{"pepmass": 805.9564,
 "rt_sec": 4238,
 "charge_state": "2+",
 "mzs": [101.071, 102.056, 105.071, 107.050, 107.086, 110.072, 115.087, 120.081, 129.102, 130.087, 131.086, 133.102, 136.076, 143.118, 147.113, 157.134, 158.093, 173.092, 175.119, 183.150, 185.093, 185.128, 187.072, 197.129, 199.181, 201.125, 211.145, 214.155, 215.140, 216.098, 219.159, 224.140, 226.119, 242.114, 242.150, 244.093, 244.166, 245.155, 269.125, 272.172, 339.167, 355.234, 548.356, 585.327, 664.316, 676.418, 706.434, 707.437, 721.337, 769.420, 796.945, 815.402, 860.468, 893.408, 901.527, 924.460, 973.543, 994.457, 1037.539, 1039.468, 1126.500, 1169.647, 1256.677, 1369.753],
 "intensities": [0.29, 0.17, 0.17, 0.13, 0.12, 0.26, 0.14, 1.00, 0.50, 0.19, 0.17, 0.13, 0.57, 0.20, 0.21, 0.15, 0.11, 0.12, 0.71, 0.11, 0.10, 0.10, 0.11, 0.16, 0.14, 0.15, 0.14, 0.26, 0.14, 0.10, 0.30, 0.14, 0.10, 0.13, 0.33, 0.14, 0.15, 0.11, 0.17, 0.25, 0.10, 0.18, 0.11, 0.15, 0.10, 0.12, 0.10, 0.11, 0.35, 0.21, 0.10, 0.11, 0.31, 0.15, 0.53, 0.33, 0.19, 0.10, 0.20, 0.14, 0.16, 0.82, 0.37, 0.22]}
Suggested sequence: QLLSPGNPQGAFLIR
Assignment confidence: 99%
Formula: C73H119N21O20 | Calculated mass: 1609.8940 Da | Precursor error: +2.6 ppm | Bonds covered: 7 of 14 | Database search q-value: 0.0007 | Protein: Tyrosine-protein kinase Fgr (FGR, P09769) | Precursor neutral mass: 1609.898 Da
Annotated peaks: 101.071 is a1, 120.081 is F immonium, 158.093 is y1-NH3, 175.119 is y1, 214.155 is a2, 224.140 is b2-H2O, 242.114 is internal SPG, 242.150 is b2, 269.125 is internal PGN, 355.234 is b3, 548.356 is y4, 585.327 is y11++, 676.418 is y6, 796.945 is parent-H2O++, 901.527 is y8, 1169.647 is y11, 1256.677 is y12, 1369.753 is y13

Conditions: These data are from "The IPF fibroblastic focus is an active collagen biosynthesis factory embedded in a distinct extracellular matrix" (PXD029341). Origin (species): Homo sapiens. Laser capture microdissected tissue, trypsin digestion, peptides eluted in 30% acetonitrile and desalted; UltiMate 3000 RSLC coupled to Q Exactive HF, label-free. The sample: material: lung tissue, laser capture microdissected; clinical group: non-fibrotic control. Proteins were cut into peptides with trypsin. Instrument: Q Exactive HF, HCD.